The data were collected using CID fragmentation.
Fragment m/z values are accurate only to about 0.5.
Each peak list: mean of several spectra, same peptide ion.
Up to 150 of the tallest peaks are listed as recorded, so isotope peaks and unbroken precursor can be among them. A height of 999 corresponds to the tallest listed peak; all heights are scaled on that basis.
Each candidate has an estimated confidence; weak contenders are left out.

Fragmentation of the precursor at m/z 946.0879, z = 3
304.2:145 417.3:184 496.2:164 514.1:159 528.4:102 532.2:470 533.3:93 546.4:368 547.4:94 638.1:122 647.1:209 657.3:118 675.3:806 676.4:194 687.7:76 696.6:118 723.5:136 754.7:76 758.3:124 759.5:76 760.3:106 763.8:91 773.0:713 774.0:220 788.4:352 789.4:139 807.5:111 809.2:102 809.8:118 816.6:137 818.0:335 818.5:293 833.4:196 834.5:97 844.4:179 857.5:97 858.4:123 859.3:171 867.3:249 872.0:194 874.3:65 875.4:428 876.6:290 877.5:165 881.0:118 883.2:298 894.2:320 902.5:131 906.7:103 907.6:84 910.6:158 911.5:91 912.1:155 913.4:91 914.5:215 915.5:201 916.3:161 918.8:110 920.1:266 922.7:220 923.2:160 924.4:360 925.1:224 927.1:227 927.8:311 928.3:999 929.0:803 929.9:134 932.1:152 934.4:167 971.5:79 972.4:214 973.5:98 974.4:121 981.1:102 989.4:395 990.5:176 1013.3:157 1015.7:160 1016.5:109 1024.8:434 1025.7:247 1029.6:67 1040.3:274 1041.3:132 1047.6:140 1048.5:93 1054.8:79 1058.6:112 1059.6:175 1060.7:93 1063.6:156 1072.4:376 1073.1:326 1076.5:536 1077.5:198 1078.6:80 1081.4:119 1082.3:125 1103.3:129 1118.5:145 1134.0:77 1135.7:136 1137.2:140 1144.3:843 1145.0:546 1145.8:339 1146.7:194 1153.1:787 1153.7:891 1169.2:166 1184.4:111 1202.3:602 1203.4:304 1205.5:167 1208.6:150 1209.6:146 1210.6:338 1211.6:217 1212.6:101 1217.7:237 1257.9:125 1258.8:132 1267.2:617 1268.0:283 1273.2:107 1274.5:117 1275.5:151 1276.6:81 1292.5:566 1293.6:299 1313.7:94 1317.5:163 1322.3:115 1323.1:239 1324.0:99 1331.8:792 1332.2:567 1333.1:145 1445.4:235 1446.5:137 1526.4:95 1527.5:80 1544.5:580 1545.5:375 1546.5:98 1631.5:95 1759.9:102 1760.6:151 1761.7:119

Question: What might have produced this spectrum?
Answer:
  ATTEEPETDEVDQVSESNSIEELER (secure)

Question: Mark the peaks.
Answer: y2 = 304.2; y3 = 417.3; y4 = 546.4; y5 = 675.3; y6 = 788.4; y7 = 875.4; y9 = 1076.5; y10 = 1205.5; y11 = 1292.5; y12++ = 696.6; y13++ = 760.3; y14++ = 818.0; y15++ = 867.3; y16++ = 932.1; y20++ = 1153.1; y21++ = 1217.7; b5 = 532.2; b7 = 758.3; b8 = 859.3; b9 = 974.4; b12 = 1317.5; b13++ = 723.5; b14 = 1544.5; b14++ = 773.0; b15++ = 816.6; b16 = 1760.6; b16++ = 881.0; b17++ = 924.4; b19++ = 1024.8; b20++ = 1081.4; b22++ = 1210.6; b23++ = 1267.2; b24++ = 1331.8; y5-H2O = 657.3; y8-H2O = 971.5; y11-NH3 = 1275.5; b20-H2O++ = 1072.4; y7-NH3 or y15-H2O++ = 858.4; y8-NH3 or b18-H2O++ = 972.4; y8 or y17++ = 989.4; b5 iso1 = 533.3; y4 iso1 = 547.4; y5 iso1 = 676.4; y6 iso1 = 789.4; y7 iso1 = 876.6; y9 iso1 = 1077.5; y11-NH3 iso1 = 1276.6; y11 iso1 = 1293.6; b14 iso1 = 1545.5; b16 iso1 = 1761.7

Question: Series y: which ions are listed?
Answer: y2, y3, y4, y5, y6, y7, y9, y10, y11, y12, y13, y14, y15, y16, y20 and y21.

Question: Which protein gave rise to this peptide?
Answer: STE20-like serine/threonine-protein kinase (Slk, O08815), residues 631 to 655.

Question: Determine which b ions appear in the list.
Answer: b5, b7, b8, b9, b12, b13, b14, b15, b16, b17, b19, b20, b22, b23 and b24.